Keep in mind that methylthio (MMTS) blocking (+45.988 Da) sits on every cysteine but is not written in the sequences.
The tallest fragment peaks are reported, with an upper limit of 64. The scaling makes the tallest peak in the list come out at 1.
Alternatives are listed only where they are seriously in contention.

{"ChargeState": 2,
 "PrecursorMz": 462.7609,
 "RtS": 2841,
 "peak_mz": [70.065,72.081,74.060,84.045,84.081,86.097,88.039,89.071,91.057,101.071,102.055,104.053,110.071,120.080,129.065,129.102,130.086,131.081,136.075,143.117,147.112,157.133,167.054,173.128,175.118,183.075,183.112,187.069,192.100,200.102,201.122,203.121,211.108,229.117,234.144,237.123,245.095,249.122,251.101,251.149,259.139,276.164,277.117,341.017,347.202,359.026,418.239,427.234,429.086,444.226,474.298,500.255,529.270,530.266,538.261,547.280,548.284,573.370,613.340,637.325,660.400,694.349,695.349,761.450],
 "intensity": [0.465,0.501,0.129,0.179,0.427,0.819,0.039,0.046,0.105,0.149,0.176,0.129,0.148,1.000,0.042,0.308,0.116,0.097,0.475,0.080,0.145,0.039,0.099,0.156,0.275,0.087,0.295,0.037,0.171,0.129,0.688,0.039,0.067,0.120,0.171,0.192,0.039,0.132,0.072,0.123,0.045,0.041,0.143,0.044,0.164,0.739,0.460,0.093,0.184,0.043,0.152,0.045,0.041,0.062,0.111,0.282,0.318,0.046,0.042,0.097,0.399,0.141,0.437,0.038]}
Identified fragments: 175.12 -> y1 | 276.16 -> y2 | 474.30 -> y4 | 573.37 -> y5 | 660.40 -> y6 | 761.45 -> y7 | 259.14 -> y2-NH3 | 237.12 -> a2 | 72.08 -> V immonium | 74.06 -> T immonium | 136.08 -> Y immonium
Suggested sequence: YTSVVVTR
Probability: 99%
Formula: C41H69N11O13
Precursor error: -0.4 ppm
Bond coverage: 6 of 7
Source protein: Serine/threonine-protein kinase BUR1 (SGV1, P23293)
Neutral mass: 923.507 Da
Residues the ladder does not order: none
Probably co-isolated: EVFEAATR [z=2] - 229.12 -> b2 | 347.20 -> y3 | 418.24 -> y4 | 547.28 -> y5 | 694.35 -> y6

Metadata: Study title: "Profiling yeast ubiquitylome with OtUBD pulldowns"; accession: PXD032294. Derived from Saccharomyces cerevisiae. Recorded for this sample: material: whole cell lysate, affinity pulldown eluate; medium: YPD; time: mid-exponential phase. Protein digestion was performed with trypsin. Measurements were performed with Q Exactive as the instrument.